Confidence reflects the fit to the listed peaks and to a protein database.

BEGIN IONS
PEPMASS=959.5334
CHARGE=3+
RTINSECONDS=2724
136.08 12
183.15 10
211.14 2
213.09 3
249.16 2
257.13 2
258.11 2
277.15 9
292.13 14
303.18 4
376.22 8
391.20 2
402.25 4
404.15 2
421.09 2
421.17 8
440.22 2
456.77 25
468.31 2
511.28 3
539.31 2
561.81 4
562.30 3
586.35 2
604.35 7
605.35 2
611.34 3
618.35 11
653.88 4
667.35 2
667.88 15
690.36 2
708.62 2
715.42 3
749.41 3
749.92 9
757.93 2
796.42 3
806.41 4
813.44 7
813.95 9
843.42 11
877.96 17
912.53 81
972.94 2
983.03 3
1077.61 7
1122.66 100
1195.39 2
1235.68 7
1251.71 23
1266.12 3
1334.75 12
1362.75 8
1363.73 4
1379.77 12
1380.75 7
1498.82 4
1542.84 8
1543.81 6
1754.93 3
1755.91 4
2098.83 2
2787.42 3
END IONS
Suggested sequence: ARKLAQQYYLVYQEPIPTAQLVQR - 90%
Monoisotopic mass: 2875.5708 Da
Precursor mass error: +2.6 ppm
Bonds covered: 9 of 23
From protein: Proteasome subunit alpha type-2 (PSMA2, P25787)
Protein positions: 90-113
Taxon: Homo sapiens
Stretches of unproven order: A1-Y9, P15-I16, P17-L21, Q23-R24
Marked peaks: [(1122.66, "y10"), (912.53, "y8"), (456.77, "y8^2+"), (1251.71, "y11"), (877.96, "b14^2+"), (667.88, "b11^2+"), (292.13, "internal QY"), (1379.77, "y12"), (136.08, "immonium Y"), (1334.75, "b11"), (618.35, "b10^2+"), (183.15, "internal PI-CO"), (277.15, "internal YL"), (1362.75, "y12-NH3"), (376.22, "internal YLV"), (421.17, "internal YQE"), (1542.84, "y13"), (1235.68, "b10"), (813.44, "b13^2+"), (561.81, "b9^2+"), (402.25, "y3"), (303.18, "y2"), (1754.93, "b14"), (983.03, "b16^2+"), (749.41, "b12^2+"), (391.20, "internal VYQ"), (211.14, "internal PI"), (440.22, "internal YYL"), (258.11, "internal QE"), (249.16, "internal YL-CO"), (257.13, "internal QQ")]

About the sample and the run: Sampled organism(s): Homo sapiens. Proteins were cut into peptides with trypsin. How were the ions fragmented? By HCD.